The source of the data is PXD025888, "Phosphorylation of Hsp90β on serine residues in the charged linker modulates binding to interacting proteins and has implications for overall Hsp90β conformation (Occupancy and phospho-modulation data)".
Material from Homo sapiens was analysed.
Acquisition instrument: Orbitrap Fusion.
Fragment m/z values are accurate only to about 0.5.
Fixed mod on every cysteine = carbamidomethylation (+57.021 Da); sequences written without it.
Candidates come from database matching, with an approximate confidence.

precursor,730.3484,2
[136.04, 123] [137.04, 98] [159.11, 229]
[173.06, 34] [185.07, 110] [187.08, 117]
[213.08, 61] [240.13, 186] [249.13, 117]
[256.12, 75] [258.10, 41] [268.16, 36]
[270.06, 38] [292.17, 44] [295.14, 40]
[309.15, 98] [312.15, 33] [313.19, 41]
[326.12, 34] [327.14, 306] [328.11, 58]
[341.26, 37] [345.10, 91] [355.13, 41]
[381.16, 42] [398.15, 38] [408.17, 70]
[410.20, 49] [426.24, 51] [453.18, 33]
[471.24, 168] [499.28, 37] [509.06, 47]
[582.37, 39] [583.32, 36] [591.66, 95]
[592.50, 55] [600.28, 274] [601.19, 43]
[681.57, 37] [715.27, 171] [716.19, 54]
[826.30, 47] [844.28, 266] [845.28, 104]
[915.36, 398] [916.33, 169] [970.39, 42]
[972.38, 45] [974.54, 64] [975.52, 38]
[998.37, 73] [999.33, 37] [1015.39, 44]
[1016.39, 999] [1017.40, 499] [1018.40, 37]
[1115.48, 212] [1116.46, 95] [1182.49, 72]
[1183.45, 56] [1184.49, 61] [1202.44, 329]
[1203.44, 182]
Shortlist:
1. ASVSVTAEDEGTQR[+10.0083]: 99%
Molecular formula: C51[13C]6H96N14[15N]4O26; Theoretical neutral mass: 1458.6826 Da; Protein's organism: Homo sapiens; Measured neutral mass: 1458.682 Da
Peak assignments:
* 185.07 = y1 +R[+10.0083]
* 313.19 = y2 +Q
* 471.24 = y4 +GT
* 600.28 = y5 +E
* 715.27 = y6 +D
* 844.28 = y7 +E
* 915.36 = y8 +A
* 1016.39 = y9 +T
* 1115.48 = y10 +V
* 1202.44 = y11 +S
* 159.11 = b2 +AS
* 258.10 = b3 +V
* 345.10 = b4 +S
* 295.14 = y2-H2O
* 453.18 = y4-H2O
* 826.30 = y7-H2O
* 998.37 = y9-H2O
* 1184.49 = y11-H2O
* 240.13 = b3-H2O
* 327.14 = b4-H2O
* 426.24 = b5-H2O
* 601.19 = y5 iso1
* 716.19 = y6 iso1
* 845.28 = y7 iso1
* 916.33 = y8 iso1
* 1017.40 = y9 iso1
* 1116.46 = y10 iso1
* 1203.44 = y11 iso1